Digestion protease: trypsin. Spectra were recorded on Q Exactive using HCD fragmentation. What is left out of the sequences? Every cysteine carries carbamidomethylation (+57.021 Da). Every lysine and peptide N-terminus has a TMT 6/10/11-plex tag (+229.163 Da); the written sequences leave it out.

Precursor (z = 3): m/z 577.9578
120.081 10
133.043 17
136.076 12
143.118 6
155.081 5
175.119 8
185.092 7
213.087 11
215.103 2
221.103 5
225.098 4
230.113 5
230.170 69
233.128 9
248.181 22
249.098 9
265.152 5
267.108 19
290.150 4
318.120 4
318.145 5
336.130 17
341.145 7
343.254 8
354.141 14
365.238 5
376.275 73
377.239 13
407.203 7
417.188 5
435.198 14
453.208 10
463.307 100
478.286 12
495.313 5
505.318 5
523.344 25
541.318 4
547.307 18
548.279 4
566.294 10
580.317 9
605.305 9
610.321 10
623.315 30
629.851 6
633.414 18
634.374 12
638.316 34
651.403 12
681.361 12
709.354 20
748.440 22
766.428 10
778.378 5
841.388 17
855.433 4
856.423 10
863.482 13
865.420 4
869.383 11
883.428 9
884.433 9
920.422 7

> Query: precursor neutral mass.
It is 1730.852 Da, since (m/z − 1.00728) × 3 gives that value.

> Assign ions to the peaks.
{"y1+": 376.275, "cleaved tag": 230.170, "b3+": 638.316, "y2+": 523.344, "b4+": 709.354, "a5+": 841.388, "immonium C(cam)": 133.043, "y5+": 863.482, "b1+": 377.239, "b2+": 478.286, "a4+": 681.361, "y3+": 651.403, "y3-NH3+": 634.374, "b5+": 869.383, "a3+": 610.321, "immonium F": 120.081, "y4+": 766.428, "int(PDQ)": 341.145}

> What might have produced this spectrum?
FTCACPDQFK
P(correct): 99%
Alternatives: none close